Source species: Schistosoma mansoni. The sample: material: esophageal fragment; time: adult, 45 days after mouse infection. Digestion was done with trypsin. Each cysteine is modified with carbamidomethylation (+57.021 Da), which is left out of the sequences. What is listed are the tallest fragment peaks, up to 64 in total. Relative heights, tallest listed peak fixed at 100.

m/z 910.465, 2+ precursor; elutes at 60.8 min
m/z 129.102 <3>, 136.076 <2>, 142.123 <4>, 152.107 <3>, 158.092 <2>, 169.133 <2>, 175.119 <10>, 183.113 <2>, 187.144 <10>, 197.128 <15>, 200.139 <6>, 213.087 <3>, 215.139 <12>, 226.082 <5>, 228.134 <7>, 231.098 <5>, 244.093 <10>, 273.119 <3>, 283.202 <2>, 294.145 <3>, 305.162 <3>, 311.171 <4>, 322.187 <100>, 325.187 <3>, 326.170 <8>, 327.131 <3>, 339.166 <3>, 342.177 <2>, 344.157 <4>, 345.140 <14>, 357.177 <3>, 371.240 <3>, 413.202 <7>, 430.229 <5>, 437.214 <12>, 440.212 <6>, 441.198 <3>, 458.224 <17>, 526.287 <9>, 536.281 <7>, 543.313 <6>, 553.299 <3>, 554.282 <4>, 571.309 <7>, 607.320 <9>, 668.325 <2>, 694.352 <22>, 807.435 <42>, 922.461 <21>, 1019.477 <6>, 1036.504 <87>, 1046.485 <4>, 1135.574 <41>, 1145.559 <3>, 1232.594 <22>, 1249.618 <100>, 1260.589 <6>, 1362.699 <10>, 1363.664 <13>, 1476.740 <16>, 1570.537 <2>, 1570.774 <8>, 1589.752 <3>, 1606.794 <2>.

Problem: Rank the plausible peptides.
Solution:
1. LTENINVNDLSAVDFR - 99%

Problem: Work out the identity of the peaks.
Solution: 175.119 -> y_1, 322.187 -> y_2, 437.214 -> y_3, 536.281 -> y_4, 607.320 -> y_5, 694.352 -> y_6, 807.435 -> y_7, 922.461 -> y_8, 1036.504 -> y_9, 1135.574 -> y_10, 1249.618 -> y_11, 1362.699 -> y_12, 1476.740 -> y_13, 215.139 -> b_2, 458.224 -> b_4, 571.309 -> b_5, 158.092 -> y_1-NH3, 305.162 -> y_2-NH3, 1019.477 -> y_9-NH3, 1232.594 -> y_11-NH3, 197.128 -> b_2-H2O, 326.170 -> b_3-H2O, 440.212 -> b_4-H2O, 441.198 -> b_4-NH3, 553.299 -> b_5-H2O, 554.282 -> b_5-NH3, 668.325 -> b_6-NH3, 187.144 -> a_2, 430.229 -> a_4, 543.313 -> a_5, 200.139 -> internal NI-CO, 213.087 -> internal TE-H2O, 226.082 -> internal EN-H2O, 228.134 -> internal NI, 231.098 -> internal TE, 244.093 -> internal EN, 327.131 -> internal TEN-H2O, 339.166 -> internal ENI-H2O, 342.177 -> internal NIN, 345.140 -> internal TEN, 357.177 -> internal ENI

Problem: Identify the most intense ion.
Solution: You are looking at y_2 at m/z 322.187, which corresponds to the last 2 residues (FR), charge 1+.